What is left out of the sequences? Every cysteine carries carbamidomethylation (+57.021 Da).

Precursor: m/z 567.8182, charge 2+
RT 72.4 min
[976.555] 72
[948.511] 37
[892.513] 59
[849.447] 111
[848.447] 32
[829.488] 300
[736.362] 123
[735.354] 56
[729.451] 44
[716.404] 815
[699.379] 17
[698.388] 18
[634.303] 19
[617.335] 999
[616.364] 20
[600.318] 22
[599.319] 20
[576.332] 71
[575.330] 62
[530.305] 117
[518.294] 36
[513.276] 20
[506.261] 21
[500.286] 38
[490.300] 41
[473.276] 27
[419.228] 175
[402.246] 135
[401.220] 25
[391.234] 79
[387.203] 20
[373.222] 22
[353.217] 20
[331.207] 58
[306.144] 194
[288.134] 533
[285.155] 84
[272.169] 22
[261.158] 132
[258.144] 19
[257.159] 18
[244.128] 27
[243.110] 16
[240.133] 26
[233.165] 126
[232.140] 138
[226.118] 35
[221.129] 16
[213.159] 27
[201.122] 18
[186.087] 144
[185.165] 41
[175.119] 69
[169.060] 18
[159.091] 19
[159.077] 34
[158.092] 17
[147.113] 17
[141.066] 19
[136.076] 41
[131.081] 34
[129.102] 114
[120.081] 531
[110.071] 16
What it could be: {"GTFLVSQAVGR": "confident"}
Explained intensity: 77%; Backbone bonds with an ion: 9 of 10; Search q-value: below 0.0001; Neutral mass: 1133.622 Da; Order taken from the database: G1-T2
Matched peaks: 175.119 [y1]; 232.140 [y2]; 331.207 [y3]; 402.246 [y4]; 530.305 [y5]; 617.335 [y6]; 716.404 [y7]; 829.488 [y8]; 976.555 [y9]; 159.077 [b2]; 306.144 [b3]; 419.228 [b4]; 518.294 [b5]; 158.092 [y1-17]; 513.276 [y5-17]; 599.319 [y6-18]; 698.388 [y7-18]; 699.379 [y7-17]; 141.066 [b2-18]; 288.134 [b3-18]; 401.220 [b4-18]; 500.286 [b5-18]; 131.081 [a2]; 391.234 [a4]; 490.300 [a5]; 185.165 [LV-28 internal]; 213.159 [LV internal]; 233.165 [FL-28 internal]; 261.158 [FL internal]; 120.081 [imm F]

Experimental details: Cleavage enzyme: trypsin. Fragment spectra were generated by HCD and measured on Orbitrap Exploris 480.